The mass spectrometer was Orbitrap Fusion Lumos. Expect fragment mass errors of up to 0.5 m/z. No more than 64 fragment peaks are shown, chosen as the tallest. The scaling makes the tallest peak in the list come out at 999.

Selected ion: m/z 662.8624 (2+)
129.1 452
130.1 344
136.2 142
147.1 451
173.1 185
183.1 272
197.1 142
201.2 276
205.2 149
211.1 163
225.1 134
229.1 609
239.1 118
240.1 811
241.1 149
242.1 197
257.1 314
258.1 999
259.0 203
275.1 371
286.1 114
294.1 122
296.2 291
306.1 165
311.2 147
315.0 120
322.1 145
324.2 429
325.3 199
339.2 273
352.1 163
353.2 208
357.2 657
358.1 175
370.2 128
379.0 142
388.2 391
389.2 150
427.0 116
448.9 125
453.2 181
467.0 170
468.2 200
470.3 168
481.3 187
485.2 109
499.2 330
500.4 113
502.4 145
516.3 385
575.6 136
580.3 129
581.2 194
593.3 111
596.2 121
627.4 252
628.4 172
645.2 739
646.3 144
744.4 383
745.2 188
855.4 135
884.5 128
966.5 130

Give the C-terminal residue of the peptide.
Lysine, i.e. K.

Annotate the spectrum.
* 147.1 = y1 +K
* 275.1 = y2 +Q
* 388.2 = y3 +I
* 516.3 = y4 +Q
* 645.2 = y5 +E
* 744.4 = y6 +V
* 225.1 = b2 +(-17.03)-QL
* 324.2 = b3 +V
* 453.2 = b4 +E
* 581.2 = b5 +Q
* 129.1 = y1-18
* 257.1 = y2-18
* 258.1 = y2-17
* 370.2 = y3-18
* 855.4 = y7-17
* 306.1 = b3-18
* 197.1 = a2
* 296.2 = a3
* 646.3 = y5 isotope
* 745.2 = y6 isotope

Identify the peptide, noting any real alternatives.
(-17.03)-QLVEQVEQIQK (99%)

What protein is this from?
Transmembrane emp24 domain-containing protein 9 (Tmed9, Q5I0E7), residues 170 to 180.